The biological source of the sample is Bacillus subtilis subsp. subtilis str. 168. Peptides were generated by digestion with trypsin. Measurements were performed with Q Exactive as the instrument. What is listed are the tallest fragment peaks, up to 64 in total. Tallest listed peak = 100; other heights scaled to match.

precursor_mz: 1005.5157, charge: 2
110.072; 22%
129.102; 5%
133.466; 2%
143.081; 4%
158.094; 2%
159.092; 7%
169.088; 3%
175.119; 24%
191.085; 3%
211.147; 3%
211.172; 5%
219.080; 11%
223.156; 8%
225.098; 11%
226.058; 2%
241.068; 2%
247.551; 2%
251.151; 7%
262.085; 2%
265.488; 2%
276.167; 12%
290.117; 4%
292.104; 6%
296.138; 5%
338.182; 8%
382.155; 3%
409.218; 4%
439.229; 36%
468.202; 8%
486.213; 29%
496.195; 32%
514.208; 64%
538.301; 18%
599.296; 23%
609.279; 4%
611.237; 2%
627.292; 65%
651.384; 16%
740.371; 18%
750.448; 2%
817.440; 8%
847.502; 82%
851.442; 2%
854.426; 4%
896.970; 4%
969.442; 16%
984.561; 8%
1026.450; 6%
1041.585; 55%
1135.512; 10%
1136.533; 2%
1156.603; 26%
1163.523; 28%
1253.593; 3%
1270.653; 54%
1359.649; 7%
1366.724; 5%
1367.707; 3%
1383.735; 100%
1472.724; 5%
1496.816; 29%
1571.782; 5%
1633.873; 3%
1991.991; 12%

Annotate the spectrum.
y1 +R 175.119; y2 +T 276.167; y3 +Y 439.229; y4 +V 538.301; y5 +L 651.384; y6 +V 750.448; y7 +P 847.502; y8 +H 984.561; y9 +G 1041.585; y10 +D 1156.603; y11 +N 1270.653; y12 +L 1383.735; y13 +I 1496.816; y14 +H 1633.873; y14++ 817.440; b2 +SM 219.080; b3 +A 290.117; b5 +SH 514.208; b6 +I 627.292; b7 +L 740.371; b8 +N 854.426; b9 +D 969.442; b10 +G 1026.450; b11 +H 1163.523; b13 +PV 1359.649; b14 +L 1472.724; b15 +V 1571.782; y1-NH3 158.094; y12-NH3 1366.724; b5-H2O 496.195; b6-H2O 609.279; a2 191.085; a5 486.213; a6 599.296; internal HI-CO 223.156; internal SH 225.098; internal HI 251.151; internal SHI 338.182; internal ASHI 409.218; imm(H) 110.072

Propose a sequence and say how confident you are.
SMASHILNDGHPVLVYTR (0.99)

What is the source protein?
Uncharacterized oxidoreductase YkwC (ykwC, O34948), residues 16 to 33.

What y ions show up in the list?
y1, y2, y3, y4, y5, y6, y7, y8, y9, y10, y11, y12, y13 and y14.

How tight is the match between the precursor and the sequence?
Calculated m/z 1005.5149 implies an error of +0.8 ppm.